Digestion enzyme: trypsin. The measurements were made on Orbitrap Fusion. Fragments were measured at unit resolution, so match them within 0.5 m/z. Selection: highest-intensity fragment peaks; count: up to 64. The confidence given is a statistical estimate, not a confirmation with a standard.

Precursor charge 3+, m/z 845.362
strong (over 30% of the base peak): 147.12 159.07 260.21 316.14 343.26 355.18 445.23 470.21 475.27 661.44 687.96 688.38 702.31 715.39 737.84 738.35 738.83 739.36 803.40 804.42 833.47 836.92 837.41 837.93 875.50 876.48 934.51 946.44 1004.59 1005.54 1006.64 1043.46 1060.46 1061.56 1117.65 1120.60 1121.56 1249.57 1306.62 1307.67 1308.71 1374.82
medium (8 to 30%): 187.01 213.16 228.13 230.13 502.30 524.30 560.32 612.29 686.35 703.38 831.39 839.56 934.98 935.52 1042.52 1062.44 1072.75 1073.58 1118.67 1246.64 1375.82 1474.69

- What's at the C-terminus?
  Lysine (K)

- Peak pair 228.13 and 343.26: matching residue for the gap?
  A gap of 115.13 fits aspartate (D), residue mass 115.03.

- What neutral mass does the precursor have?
  The neutral mass is 2533.064 Da, from (m/z − 1.00728) × 3.

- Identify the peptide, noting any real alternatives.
  INDPDFDENPAGEDAMDQDNALK
Est. probability: 0.99

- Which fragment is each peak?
  147.12: y1 +K, 260.21: y2 +L, 445.23: y4 +NA, 560.32: y5 +D, 688.38: y6 +Q, 803.40: y7 +D, 934.51: y8 +M, 1005.54: y9 +A, 1120.60: y10 +D, 1249.57: y11 +E, 1306.62: y12 +G, 1474.69: y14 +PA, 737.84: y14²⁺, 228.13: b2 +IN, 343.26: b3 +D, 702.31: b6 +PDF, 946.44: b8 +DE, 1060.46: b9 +N, 1042.52: b9-H2O, 1043.46: b9-NH3, 839.56: prec-H2O³⁺, 1006.64: y9 iso1, 1061.56: b9 iso1, 1121.56: y10 iso1, 1307.67: y12 iso1